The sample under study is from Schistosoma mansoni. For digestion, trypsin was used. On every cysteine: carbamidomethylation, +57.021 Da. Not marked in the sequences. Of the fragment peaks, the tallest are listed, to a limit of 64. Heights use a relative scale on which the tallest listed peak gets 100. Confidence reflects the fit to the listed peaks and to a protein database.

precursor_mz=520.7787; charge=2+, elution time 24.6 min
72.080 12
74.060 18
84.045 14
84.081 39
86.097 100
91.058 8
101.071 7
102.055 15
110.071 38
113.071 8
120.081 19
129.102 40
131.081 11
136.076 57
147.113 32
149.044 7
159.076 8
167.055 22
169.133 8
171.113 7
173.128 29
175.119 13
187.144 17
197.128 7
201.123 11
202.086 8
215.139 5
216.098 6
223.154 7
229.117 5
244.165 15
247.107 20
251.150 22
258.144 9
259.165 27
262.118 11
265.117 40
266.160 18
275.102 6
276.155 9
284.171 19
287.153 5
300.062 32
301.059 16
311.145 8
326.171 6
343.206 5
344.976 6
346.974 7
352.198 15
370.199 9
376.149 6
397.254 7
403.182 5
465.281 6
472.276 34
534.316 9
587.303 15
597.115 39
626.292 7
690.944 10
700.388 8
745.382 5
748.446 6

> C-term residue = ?
K, that is, lysine.

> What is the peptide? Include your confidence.
EYTIHLHK 99%

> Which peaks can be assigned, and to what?
74.06	Imm-T
84.05	Imm-E-H2O
84.08	Imm-K-NH3
86.10	Imm-L/I
102.06	a1
110.07	Imm-H
129.10	y1-H2O
136.08	Imm-Y
147.11	y1
265.12	a2
266.16	y2-H2O
275.10	b2-H2O
284.17	y2
352.20	internal TIH
376.15	b3-H2O
397.25	y3
465.28	internal TIHL
534.32	y4
626.29	b5-H2O
748.45	y6

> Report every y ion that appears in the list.
y1, y2, y3, y4 and y6.